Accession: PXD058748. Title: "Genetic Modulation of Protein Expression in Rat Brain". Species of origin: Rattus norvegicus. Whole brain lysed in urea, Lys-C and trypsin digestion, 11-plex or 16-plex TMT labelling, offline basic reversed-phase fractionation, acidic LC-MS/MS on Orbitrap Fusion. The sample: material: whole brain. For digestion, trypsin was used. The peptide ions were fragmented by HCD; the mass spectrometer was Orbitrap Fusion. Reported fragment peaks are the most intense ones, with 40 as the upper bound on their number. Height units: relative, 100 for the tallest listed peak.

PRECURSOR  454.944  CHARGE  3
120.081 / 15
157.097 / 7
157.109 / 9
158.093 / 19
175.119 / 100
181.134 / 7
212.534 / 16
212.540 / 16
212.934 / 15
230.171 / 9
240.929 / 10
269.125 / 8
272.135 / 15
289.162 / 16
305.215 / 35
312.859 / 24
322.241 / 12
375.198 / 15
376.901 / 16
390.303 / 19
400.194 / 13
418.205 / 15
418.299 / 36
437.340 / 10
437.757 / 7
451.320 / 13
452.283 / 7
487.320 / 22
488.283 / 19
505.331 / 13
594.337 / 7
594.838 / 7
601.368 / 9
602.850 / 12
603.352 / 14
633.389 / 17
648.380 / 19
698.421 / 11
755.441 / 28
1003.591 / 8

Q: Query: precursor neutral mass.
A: 1361.810 Da. Working: subtract the proton mass 1.00728 from the m/z, then multiply by 3.

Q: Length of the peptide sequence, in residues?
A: 9 amino acid residues.

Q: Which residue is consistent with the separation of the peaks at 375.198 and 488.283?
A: The distance between the peaks is 113.085, which fits the residue mass of leucine or isoleucine (L/I), 113.084.

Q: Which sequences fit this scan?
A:
  [TMTpro]-FRGPLLAER (0.99)

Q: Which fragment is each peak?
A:
120.081,imm F
157.109,y1-H2O
158.093,y1-NH3
175.119,y1
305.215,whole tag
375.198,y3
452.283,b1
488.283,y4
601.368,y5
648.380,b3-NH3
698.421,y6
755.441,y7